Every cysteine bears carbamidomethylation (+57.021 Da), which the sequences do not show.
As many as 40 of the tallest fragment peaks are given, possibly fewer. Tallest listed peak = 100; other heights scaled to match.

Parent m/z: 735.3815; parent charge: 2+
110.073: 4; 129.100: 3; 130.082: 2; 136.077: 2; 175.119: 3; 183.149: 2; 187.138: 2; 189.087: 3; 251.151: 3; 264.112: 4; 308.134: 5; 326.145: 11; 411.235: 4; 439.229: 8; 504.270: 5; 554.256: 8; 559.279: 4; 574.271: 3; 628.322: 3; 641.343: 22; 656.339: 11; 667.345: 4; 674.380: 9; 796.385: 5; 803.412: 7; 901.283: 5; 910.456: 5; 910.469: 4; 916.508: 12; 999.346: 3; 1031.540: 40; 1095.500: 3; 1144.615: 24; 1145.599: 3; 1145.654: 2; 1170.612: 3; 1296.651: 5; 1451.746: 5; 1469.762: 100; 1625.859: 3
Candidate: STHIDLEGLTLDR
Posterior probability: 0.99
Modified residues: none
Chemical formula: C62H104N18O23
Error: -2.5 ppm
Matched intensity: 76%
Backbone bonds with an ion: 8 of 12
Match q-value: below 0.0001
Measured neutral mass: 1468.748 Da
Residues whose order the peaks leave open: S1-T2, G8-L9, T10-D12
Matched peaks: 175.119 -> y1 | 504.270 -> y4 | 674.380 -> y6 | 916.508 -> y8 | 1031.540 -> y9 | 1144.615 -> y10 | 641.343 -> y11++ | 189.087 -> b2 | 326.145 -> b3 | 439.229 -> b4 | 554.256 -> b5 | 667.345 -> b6 | 796.385 -> b7 | 308.134 -> b3-H2O | 411.235 -> a4 | 1469.762 -> prec | 251.151 -> internal-HI | 110.073 -> immonium H

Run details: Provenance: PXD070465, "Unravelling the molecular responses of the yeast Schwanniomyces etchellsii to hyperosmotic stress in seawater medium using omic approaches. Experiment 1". Sample conditions: organism: Schwanniomyces etchellsii; strain: CECT 11406; material: yeast cells. Enzyme used for proteolysis: trypsin. The data come from TripleTOF 6600+.